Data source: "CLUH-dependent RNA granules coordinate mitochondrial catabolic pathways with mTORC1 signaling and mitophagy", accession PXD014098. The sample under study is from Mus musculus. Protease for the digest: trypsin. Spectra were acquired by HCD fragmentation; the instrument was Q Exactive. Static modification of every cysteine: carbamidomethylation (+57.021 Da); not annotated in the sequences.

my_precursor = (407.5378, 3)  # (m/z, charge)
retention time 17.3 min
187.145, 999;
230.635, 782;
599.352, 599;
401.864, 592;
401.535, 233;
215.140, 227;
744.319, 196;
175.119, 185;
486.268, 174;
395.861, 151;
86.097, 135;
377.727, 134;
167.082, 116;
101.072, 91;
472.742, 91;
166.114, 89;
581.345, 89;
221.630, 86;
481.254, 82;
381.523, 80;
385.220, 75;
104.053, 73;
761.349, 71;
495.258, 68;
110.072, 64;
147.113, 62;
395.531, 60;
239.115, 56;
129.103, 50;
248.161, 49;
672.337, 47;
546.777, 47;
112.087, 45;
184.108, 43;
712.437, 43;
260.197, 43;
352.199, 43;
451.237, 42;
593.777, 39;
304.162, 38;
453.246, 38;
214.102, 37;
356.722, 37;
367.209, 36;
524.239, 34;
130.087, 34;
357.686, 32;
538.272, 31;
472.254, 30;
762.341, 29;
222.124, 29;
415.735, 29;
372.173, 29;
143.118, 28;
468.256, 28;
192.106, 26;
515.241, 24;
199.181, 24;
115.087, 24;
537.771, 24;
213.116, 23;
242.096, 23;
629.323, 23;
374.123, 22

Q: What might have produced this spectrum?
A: QMMVRDERR
Match probability: 0.99

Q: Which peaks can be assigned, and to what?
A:
a1 101.07
M immonium 104.05
R-NH3 immonium 112.09
y2 2+ 166.11
y1 175.12
y3-H2O 2+ 221.63
y3-NH3 2+ 222.12
y3 2+ 230.64
b2-H2O 242.10
y5-NH3 2+ 357.69
b6-H2O 2+ 372.17
b3-NH3 374.12
parent-H2O 3+ 401.54
parent-NH3 3+ 401.86
y6 2+ 415.74
y7-H2O 2+ 472.25
y7-NH3 2+ 472.74
y7 2+ 481.25
y8-H2O 2+ 537.77
y8-H2O 2+ isotope 538.27
y8 2+ 546.78
b6-NH3 744.32
b6 761.35
Further peaks fit a co-eluting peptide: TLITHTK/2 at m/z 407.24, with y1 147.11, b2 215.14, y2 248.16, y3 385.22, y4 486.27, y5 599.35, y6 712.44